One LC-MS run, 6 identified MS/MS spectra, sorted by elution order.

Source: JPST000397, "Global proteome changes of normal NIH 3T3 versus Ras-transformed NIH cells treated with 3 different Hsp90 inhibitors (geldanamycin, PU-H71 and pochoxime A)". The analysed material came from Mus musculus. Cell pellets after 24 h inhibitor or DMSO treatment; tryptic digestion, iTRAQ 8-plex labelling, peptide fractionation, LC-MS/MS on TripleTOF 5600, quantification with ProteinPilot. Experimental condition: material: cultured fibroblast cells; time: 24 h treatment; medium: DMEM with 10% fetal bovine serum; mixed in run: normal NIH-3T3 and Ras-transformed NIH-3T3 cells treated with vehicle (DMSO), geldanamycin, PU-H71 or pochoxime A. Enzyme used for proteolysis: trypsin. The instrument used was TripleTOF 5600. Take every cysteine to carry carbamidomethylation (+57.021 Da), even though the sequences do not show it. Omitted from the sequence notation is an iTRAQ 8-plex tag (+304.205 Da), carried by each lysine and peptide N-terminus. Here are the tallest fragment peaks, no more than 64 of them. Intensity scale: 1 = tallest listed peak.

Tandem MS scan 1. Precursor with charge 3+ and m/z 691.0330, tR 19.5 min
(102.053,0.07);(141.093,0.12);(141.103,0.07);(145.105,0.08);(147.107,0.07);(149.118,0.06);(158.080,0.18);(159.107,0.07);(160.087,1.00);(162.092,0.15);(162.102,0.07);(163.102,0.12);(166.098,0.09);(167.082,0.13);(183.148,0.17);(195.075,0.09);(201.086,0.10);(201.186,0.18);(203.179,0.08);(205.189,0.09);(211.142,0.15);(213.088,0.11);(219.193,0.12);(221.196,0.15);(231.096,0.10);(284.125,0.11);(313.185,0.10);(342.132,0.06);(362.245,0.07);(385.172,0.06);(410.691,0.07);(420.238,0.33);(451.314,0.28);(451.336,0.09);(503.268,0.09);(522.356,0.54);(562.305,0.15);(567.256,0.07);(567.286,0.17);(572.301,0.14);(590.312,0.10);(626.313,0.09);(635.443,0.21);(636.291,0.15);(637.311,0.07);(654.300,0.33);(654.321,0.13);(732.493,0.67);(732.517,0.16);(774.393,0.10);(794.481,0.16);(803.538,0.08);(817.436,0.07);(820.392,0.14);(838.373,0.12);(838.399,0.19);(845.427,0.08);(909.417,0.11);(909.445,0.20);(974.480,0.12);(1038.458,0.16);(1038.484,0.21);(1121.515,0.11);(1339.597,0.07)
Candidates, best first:
1. DM[+15.9949]SPSAETEAPLAK (confidence 99%)
Calculated monoisotopic mass: 2070.0764 Da
Source protein: Microtubule-associated protein 4 (Map4, P27546)
Precursor neutral mass: 2070.077 Da
Order not fixed by the main ion series: P4-S5, T8-E9
Assigned peaks:
451.314 → y1
522.356 → y2
635.443 → y3
732.493 → y4
803.538 → y5
420.238 → b1
567.286 → b2
654.300 → b3
838.399 → b5
909.417 → b6
1038.484 → b7
1339.597 → b10
817.436 → y13-H2O++
590.312 → b3-CH4SO
636.291 → b3-H2O
774.393 → b5-CH4SO
820.392 → b5-H2O
845.427 → b6-CH4SO
974.480 → b7-CH4SO
1121.515 → b8-H2O
626.313 → a3
385.172 → internal PSAE

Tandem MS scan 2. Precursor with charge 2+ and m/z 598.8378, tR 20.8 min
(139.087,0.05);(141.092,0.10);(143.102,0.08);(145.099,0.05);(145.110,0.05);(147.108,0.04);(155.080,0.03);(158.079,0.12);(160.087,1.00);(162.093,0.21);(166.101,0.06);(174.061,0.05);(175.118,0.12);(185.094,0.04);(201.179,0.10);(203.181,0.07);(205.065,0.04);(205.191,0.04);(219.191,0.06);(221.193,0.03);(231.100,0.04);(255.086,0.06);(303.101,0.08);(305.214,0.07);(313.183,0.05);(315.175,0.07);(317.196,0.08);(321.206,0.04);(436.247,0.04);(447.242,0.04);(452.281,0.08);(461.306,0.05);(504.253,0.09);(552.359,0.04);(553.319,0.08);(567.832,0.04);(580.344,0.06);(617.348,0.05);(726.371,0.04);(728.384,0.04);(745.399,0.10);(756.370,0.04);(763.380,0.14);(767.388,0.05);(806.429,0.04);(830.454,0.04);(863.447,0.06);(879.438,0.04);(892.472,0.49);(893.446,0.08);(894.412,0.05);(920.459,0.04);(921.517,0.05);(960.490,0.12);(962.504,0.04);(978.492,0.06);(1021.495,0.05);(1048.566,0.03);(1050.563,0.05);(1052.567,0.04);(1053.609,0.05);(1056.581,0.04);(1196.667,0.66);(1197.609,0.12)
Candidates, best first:
1. FQLGGNTR (confidence 90%)
Calculated monoisotopic mass: 1195.6616 Da
Source protein: UPF0696 protein C11orf68 homolog (Bles03, Q8VD62)
Precursor neutral mass: 1195.661 Da
Order not fixed by the main ion series: G4-N6
Assigned peaks:
175.118 → y1
504.253 → y5
617.348 → y6
745.399 → y7
452.281 → b1
580.344 → b2
921.517 → b6
1196.667 → p
305.214 → intact tag

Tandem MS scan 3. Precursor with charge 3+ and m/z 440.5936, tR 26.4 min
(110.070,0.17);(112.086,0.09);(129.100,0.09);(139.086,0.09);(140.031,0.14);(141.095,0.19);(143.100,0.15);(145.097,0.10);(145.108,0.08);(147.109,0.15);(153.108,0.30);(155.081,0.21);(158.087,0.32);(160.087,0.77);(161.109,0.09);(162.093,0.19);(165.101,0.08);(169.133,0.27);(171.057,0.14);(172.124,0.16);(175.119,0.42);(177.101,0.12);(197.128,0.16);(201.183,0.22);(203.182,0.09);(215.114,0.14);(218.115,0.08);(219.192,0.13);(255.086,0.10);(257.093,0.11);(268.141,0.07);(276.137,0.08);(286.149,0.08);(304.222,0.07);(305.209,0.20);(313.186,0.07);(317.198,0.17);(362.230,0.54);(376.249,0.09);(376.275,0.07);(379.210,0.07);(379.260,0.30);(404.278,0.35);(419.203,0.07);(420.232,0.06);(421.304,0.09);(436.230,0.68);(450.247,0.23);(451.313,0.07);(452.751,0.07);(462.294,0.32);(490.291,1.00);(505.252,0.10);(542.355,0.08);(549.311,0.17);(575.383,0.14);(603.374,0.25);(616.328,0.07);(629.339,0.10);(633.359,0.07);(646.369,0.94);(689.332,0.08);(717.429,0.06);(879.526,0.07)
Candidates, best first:
1. GQLAPVFQR (confidence 99%)
Calculated monoisotopic mass: 1318.7664 Da
Source protein: Conserved oligomeric Golgi complex subunit 8 (Cog8, Q9JJA2)
Precursor neutral mass: 1318.759 Da
Order not fixed by the main ion series: F7-Q8
Assigned peaks:
175.119 → y1
450.247 → y3
549.311 → y4
646.369 → y5
362.230 → b1
490.291 → b2
603.374 → b3
286.149 → y2-NH3
629.339 → y5-NH3
462.294 → a2
575.383 → a3
313.186 → internal QLA
112.086 → imm R-NH3
305.209 → intact tag

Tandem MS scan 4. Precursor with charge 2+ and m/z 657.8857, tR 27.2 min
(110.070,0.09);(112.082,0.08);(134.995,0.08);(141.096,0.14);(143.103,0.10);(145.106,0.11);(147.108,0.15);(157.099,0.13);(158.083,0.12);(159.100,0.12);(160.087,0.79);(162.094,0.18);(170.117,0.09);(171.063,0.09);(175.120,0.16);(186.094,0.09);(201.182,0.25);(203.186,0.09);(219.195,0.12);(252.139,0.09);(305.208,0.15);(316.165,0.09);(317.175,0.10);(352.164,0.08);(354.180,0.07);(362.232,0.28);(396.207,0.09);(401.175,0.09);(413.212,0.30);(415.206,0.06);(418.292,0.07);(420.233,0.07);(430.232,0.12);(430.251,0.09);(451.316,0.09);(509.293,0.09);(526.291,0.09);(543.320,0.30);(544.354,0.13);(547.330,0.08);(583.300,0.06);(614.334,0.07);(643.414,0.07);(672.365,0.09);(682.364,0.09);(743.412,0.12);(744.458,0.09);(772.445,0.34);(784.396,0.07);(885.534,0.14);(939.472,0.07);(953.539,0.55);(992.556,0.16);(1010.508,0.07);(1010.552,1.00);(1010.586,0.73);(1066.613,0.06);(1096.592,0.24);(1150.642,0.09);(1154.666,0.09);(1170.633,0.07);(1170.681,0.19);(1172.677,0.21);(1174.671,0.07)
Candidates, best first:
1. GPLAELPSAR (confidence 99%)
Calculated monoisotopic mass: 1313.7610 Da
Source protein: 182 kDa tankyrase-1-binding protein (Tnks1bp1, P58871)
Precursor neutral mass: 1313.757 Da
Order not fixed by the main ion series: P2-L3, P7-A9
Assigned peaks:
175.120 → y1
543.320 → y5
672.365 → y6
743.412 → y7
953.539 → y9
362.232 → b1
643.414 → b4
772.445 → b5
885.534 → b6
316.165 → y3-NH3
413.212 → y4-NH3
526.291 → y5-NH3
420.233 → y8-NH3++
744.458 → a5

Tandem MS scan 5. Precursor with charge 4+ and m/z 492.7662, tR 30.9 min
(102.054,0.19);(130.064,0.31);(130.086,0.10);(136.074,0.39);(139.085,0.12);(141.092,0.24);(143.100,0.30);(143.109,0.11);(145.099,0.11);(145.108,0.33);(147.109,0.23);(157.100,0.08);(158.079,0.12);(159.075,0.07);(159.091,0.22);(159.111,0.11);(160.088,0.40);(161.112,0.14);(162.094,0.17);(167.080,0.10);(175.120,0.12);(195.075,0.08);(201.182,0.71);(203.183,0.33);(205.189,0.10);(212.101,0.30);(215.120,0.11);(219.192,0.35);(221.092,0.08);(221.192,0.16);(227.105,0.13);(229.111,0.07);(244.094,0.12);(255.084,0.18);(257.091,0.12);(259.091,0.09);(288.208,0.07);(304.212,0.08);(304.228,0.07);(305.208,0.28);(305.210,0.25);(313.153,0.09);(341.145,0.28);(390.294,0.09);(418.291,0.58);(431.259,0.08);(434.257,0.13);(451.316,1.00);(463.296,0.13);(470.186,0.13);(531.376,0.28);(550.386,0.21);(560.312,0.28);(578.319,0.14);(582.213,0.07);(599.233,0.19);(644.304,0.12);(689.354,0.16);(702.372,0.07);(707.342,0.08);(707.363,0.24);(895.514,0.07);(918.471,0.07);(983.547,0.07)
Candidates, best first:
1. WSEPNEEELVK (confidence 99%)
Calculated monoisotopic mass: 1967.0461 Da
Source protein: Flap endonuclease 1 (Fen1, P39749)
Precursor neutral mass: 1967.036 Da
Order not fixed by the main ion series: W1-S2, P4-N5, E6-L9
Assigned peaks:
451.316 → y1
550.386 → y2
578.319 → b2
707.363 → b3
918.471 → b5
560.312 → b2-H2O
689.354 → b3-H2O
463.296 → a1
341.145 → internal EPN
470.186 → internal EPNE
102.054 → imm E
159.091 → imm W
305.210 → intact tag

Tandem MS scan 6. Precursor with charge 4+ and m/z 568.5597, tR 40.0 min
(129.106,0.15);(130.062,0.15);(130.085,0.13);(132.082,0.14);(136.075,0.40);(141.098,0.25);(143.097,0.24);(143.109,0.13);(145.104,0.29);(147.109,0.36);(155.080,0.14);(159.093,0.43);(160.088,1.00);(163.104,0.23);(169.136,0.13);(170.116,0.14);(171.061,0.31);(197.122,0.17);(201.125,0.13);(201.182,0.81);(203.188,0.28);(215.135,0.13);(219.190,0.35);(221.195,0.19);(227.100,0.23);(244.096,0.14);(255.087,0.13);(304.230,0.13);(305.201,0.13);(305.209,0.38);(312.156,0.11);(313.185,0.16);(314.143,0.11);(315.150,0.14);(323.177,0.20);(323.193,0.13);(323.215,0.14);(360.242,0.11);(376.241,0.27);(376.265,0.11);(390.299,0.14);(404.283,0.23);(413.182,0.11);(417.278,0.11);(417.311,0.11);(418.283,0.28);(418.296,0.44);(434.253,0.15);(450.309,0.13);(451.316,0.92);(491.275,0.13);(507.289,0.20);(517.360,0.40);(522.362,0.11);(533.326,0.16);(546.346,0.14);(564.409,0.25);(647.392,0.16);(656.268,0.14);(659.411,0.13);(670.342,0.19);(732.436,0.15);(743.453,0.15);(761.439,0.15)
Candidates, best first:
1. IVPEWQDYDQEIK (confidence 90%)
Calculated monoisotopic mass: 2270.2044 Da
Source protein: UDP-glucose:glycoprotein glucosyltransferase 1 (Uggt1, Q6P5E4)
Precursor neutral mass: 2270.210 Da
Order not fixed by the main ion series: P3-E4, W5-E11
Assigned peaks:
451.316 → y1
564.409 → y2
418.296 → b1
517.360 → b2
743.453 → b4
390.299 → a1
413.182 → internal PEW
656.268 → internal PEWQD
136.075 → imm Y
159.093 → imm W
305.209 → intact tag